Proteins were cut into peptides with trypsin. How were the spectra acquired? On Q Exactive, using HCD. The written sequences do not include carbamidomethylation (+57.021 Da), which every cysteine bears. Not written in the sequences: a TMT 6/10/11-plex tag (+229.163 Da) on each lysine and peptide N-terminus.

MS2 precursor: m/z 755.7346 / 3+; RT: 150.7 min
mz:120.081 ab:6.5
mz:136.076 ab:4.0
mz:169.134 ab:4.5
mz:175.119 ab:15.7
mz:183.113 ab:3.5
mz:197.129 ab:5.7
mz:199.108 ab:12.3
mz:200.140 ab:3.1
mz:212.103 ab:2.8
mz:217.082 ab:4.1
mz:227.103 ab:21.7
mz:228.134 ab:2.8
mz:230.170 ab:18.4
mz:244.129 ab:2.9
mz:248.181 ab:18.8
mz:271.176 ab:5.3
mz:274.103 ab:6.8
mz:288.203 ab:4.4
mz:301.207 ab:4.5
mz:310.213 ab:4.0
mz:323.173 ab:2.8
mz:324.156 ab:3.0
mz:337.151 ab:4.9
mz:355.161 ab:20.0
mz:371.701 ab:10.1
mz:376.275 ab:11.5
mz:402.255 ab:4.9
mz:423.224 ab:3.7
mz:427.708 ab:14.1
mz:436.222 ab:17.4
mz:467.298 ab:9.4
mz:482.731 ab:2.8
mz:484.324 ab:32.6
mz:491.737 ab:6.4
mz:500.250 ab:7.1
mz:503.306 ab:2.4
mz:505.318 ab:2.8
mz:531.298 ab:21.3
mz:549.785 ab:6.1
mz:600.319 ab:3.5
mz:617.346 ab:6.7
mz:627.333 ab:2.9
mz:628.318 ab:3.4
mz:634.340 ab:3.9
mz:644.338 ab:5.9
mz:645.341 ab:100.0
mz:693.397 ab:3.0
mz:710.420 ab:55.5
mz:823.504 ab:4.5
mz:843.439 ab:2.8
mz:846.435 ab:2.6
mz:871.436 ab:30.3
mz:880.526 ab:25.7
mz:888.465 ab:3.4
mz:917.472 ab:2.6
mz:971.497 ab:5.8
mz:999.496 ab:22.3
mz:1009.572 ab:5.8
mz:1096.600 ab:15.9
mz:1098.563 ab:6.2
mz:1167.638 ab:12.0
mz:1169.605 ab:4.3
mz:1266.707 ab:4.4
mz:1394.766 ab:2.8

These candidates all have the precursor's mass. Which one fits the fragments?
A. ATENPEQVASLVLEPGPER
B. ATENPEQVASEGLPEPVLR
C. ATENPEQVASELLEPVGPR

B. Compare the matched b and y ions: 14 for A, 19 for B and 15 for C.

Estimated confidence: almost certain, 99%
Marked peaks: internal PV-CO at 169.134; y1+ at 175.119; internal PV at 197.129; internal PE-CO at 199.108; internal QV-CO at 200.140; internal NP at 212.103; internal SE at 217.082; internal PE at 227.103; internal QV at 228.134; tag ion at 230.170; y2-NH3+ at 271.176; internal SEG at 274.103; y2+ at 288.203; b1+ at 301.207; internal PVL at 310.213; internal PEP at 324.156; internal PEQ-H2O at 337.151; internal PEQ at 355.161; b2+ at 402.255; internal PEPV at 423.224; y4-NH3+ at 467.298; y4+ at 484.324; a3+ at 503.306; b3+ at 531.298; a4+ at 617.346; b4-H2O+ at 627.333; b4-NH3+ at 628.318; b4+ at 645.341; y6-NH3+ at 693.397; y6+ at 710.420; y7+ at 823.504; a6+ at 843.439; b6+ at 871.436; y8+ at 880.526; a7+ at 971.497; b7+ at 999.496; y9+ at 1009.572; y10+ at 1096.600; b8+ at 1098.563; y11+ at 1167.638; b9+ at 1169.605; y12+ at 1266.707; y13+ at 1394.766